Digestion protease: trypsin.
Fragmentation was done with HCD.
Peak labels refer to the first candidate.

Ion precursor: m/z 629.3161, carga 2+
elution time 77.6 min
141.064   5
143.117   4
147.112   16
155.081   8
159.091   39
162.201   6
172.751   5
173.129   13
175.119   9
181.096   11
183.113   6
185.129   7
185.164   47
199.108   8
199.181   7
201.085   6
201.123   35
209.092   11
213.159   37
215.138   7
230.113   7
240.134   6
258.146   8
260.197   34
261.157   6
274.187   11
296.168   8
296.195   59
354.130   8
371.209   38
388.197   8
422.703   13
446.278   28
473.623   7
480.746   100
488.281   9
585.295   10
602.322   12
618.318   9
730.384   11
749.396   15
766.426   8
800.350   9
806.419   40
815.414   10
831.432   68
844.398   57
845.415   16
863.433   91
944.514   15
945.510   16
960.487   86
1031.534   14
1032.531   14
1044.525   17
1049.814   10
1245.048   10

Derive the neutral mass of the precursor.
A neutral mass of 1256.618 Da follows from (m/z − 1.00728) × 2.

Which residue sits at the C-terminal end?
It is arginine (R).

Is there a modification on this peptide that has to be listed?
No, none.

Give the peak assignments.
| m/z | ion |
|---|---|
| 175.119 | y1 |
| 199.108 | a2 |
| 209.092 | b2-H2O |
| 480.746 | y9 2+ |
| 749.396 | y6 |
| 806.419 | y7 |
| 845.415 | y8-H2O |
| 863.433 | y8 |
| 960.487 | y9 |
| 1031.534 | y10 |
| 1032.531 | y10 isotope |

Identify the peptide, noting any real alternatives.
EPAPGGGFELQR
ID confidence: 0.99

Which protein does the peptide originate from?
Zinc ribbon domain-containing protein (B9G79_03275, A0A1Z3N5A1, Bdellovibrio bacteriovorus), residues 266 to 277.

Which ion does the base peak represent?
At m/z 480.746: y9 2+, corresponding to the last 9 residues (PGGGFELQR), charge 2+.